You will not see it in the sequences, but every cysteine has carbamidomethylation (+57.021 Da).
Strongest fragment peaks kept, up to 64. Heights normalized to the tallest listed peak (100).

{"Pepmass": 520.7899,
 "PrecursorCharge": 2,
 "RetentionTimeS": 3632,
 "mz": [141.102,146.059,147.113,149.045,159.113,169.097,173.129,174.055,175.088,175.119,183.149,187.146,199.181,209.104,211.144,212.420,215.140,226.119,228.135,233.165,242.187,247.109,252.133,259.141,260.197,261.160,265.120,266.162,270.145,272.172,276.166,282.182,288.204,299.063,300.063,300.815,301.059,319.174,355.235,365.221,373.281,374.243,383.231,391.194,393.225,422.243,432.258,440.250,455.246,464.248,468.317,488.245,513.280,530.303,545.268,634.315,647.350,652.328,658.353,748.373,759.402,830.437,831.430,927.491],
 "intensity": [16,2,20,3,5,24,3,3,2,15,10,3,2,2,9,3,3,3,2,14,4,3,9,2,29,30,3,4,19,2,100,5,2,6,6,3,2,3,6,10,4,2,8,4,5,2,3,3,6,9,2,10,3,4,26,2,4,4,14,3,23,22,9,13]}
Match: IPATLGPN(deam)TR
Estimated confidence: 99%
Runners-up: none found
Modified residues: deamidation on N8 | Formula: C45H77N13O15 | Precursor mass error: -0.9 ppm | Cleavages seen: 9 of 9 | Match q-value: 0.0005 | Residues whose order the peaks leave open: none
Interpreted peaks: PA-CO internal 141.102, PA internal 169.097, y1 175.119, a2 183.149, TL-CO internal 187.146, b2 211.144, TL internal 215.140, PAT-H2O internal 252.133, y2-NH3 259.141, PAT internal 270.145, y2 276.166, b3 282.182, a4 355.235, b4-H2O 365.221, b4 383.231, y3 391.194, PATLG internal 440.250, y9-H2O^2 455.246, y9^2 464.248, y4 488.245, y5 545.268, y6 658.353, y7 759.402, y8 830.437, y9 927.491

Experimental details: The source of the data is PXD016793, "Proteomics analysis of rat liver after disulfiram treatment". Sample organism: Rattus norvegicus. Sample conditions: strain: Sprague-Dawley; material: liver; treatment: none (standard diet alone); dose: 0 mg/kg body weight; medium: standard diet; time: 12 weeks. Proteins were subjected to digestion with trypsin. The spectra come from Q Exactive, and fragmentation was by HCD.